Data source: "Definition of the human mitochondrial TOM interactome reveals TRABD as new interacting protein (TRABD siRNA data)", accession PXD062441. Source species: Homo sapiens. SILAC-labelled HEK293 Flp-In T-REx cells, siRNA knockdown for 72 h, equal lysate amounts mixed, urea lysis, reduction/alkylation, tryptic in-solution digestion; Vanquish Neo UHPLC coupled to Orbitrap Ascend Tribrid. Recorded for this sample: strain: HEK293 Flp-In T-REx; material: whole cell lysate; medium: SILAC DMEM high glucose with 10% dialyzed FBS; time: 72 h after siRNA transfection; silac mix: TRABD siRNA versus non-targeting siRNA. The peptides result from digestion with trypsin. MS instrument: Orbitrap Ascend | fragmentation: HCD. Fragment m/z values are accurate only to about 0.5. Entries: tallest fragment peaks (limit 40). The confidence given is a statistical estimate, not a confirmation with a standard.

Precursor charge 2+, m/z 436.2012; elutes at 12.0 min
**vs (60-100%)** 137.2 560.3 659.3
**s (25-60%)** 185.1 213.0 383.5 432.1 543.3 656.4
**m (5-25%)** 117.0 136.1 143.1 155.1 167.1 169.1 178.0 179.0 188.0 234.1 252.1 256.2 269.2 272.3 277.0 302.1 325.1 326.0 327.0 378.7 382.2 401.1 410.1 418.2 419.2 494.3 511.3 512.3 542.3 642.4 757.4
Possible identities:
1. DPVQC(cam)SR(+10): secure
Molecular formula: C27[13C]6H56N8[15N]4O13S | Calculated monoisotopic mass: 870.3893 Da | Error: -1.7 ppm | Protein match: Parkinson disease protein 7 (PARK7, Q99497) | Protein's organism: Homo sapiens | Observed mass: 870.388 Da | Residues the ladder does not order: S6-R7
Ions assigned: 167.1 = y1-H2O, 185.1 = y1 or a2, 213.0 = b2, 272.3 = y2, 378.7 = y6++, 432.1 = y3, 543.3 = y4-NH3, 560.3 = y4, 659.3 = y5